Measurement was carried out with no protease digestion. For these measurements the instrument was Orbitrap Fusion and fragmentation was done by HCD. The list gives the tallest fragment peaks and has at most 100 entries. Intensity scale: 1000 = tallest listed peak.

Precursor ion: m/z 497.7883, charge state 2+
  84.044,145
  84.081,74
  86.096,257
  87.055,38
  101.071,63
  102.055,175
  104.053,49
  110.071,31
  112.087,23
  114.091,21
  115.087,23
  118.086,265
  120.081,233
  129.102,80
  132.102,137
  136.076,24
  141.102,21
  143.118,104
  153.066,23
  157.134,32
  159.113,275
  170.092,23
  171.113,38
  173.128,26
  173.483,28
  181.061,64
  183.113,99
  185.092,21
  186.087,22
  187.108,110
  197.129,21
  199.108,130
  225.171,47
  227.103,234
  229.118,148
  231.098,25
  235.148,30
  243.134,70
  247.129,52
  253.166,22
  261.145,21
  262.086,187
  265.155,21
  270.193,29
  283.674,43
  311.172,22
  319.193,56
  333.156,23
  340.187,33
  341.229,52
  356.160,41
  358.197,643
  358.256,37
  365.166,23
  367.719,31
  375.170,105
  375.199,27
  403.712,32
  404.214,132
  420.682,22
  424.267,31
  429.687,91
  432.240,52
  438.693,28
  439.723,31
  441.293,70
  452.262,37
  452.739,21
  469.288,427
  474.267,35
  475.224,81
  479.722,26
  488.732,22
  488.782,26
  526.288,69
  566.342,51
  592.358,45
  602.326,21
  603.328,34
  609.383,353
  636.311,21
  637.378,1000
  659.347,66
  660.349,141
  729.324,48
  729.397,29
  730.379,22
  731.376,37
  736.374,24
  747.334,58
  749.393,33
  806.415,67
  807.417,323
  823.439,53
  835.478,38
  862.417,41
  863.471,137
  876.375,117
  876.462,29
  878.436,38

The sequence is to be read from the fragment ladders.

Since the precursor at m/z 497.7883 has charge 2+, its neutral mass is 993.562 Da.

Beginning at water plus a proton (19.018), read the y ions from the C-terminus:
y1 132.102: +113.084 = L/I
y2 261.145: +129.043 = E
y3 358.197: +97.052 = P
y5 526.288: +168.091 = a gap consistent with A + P
Last y -> MH+ (whole peptide): 468.28 = a stretch that the mass alone does not identify

We read the b series from the N-terminus, starting from a proton (1.007):
b2 270.193: +269.186 = a gap consistent with L/I + R
b3 341.229: +71.036 = A
b4 469.288: +128.059 = Q
b5 566.342: +97.054 = P
b6 637.378: +71.036 = A
b8 863.471: +226.093 = a gap consistent with E + P
Spacing between the final b ion and MH+ minus water: 113.09 = L/I

Partial sequence: (269.186 Da)AQPAPEL. Leu and Ile weigh the same, so both are written L.

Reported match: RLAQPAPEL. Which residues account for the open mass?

269.186: RL, 269.185 by calculation
The peptide's calculated mass is 993.561 Da.

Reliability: secure
Explained peaks: b6 = 637.38 | y3 = 358.20 | b4 = 469.29 | a6 = 609.38 | imm. L/I = 86.10 | imm. E = 102.06 | imm. E-H2O = 84.04 | b8 = 863.47 | y1 = 132.10 | a4 = 441.29 | y2-H2O = 243.13 | y5 = 526.29 | imm. Q = 101.07 | b6^2 = 319.19 | b3 = 341.23 | b8^2 = 432.24 | b5 = 566.34 | b5^2 = 283.67 | a8 = 835.48 | b4-NH3 = 452.26 | y3-H2O = 340.19 | b7^2 = 367.72 | b4^2 = 235.15 | b2 = 270.19 | precursor-H2O^2 = 488.78 | imm. R-NH3 = 112.09 | b2-NH3 = 253.17 | y2 = 261.15 | y1-H2O = 114.09
Apparently also in the isolation window: SVFGQVERA (2+), giving b2 = 187.11 | y3 = 375.20 | y4 = 474.27 | y5 = 602.33 | y6 = 659.35 | y7 = 806.42